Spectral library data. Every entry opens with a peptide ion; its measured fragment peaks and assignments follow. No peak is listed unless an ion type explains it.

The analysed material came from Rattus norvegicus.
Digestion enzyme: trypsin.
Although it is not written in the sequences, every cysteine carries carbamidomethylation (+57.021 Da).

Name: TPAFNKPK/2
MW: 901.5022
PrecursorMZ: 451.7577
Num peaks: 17
70.066 100 P immonium
74.061 25 a1+
84.081 18 K-NH3 immonium
129.102 39 y1-H2O+
141.102 16 internal-PA-CO
169.097 15 internal-PA
171.113 24 a2+
199.108 17 b2+
226.155 12 y2-H2O+
243.145 18 internal-NK
244.166 16 y2+
270.145 6 b3+
401.235 53 y7++
486.305 12 y4+
633.373 37 y5+
704.408 54 y6+
801.461 10 y7+
Match probability: 0.99

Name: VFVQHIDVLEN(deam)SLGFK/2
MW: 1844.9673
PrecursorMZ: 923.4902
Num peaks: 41
129.102 19 y1-H2O+
130.086 17 y1-NH3+
147.113 29 y1+
219.149 60 a2+
223.155 17 internal-HI-CO
228.134 13 internal-VQ
247.144 100 b2+
251.150 16 internal-HI
266.124 13 internal-QH
294.181 26 y2+
328.186 8 internal-IDV
346.212 20 b3+
351.202 52 y3+
365.193 19 internal-VQH
366.177 9 internal-HID
375.202 10 internal-FVQ
379.209 9 internal-QHI
464.287 30 y4+
465.245 11 internal-HIDV
474.271 10 b4+
512.264 9 internal-FVQH
551.318 99 y5+
583.336 41 a5+
611.329 52 b5+
666.345 73 y6+
686.858 16 y12++
696.420 8 a6+
724.414 27 b6+
741.884 11 y13-H2O++
777.375 16 y7-H2O+
795.388 28 y7+
839.441 30 b7+
908.472 39 y8+
938.510 26 b8+
1007.537 34 y9+
1051.598 14 b9+
1104.559 8 y10-H2O+
1122.567 76 y10+
1180.629 11 b10+
1235.650 45 y11+
1372.714 27 y12+
Match probability: 0.99